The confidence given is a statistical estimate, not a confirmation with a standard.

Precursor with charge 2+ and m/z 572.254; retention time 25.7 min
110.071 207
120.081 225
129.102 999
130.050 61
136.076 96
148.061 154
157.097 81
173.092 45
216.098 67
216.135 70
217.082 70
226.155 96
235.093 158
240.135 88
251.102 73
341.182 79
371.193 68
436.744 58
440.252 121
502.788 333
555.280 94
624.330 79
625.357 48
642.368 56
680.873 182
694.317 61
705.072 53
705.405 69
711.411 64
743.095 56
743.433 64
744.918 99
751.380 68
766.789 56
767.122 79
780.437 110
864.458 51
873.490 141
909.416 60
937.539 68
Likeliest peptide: SKAMFESQSE
Probability correct: 0.90
Modified residues: none | Monoisotopic mass: 1142.4914 Da | Explained intensity: 17% | Protein: X-ray repair cross-complementing protein 6 (XRCC6, P12956) | Protein positions: 45-54 | Taxon: Homo sapiens | Stretches of unproven order: S1-K2, A3-Q8
Peak annotations: 120.08 is immonium F, 130.05 is y1-H2O, 148.06 is y1, 216.14 is b2, 217.08 is y2-H2O, 235.09 is y2, 909.42 is b8

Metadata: Organisms in this study: Escherichia coli and Homo sapiens. Experimental condition: strain: A549; material: cells. Data were acquired on peptides that had not been treated with a protease. Instrument: Orbitrap Exploris 480; fragmentation: HCD.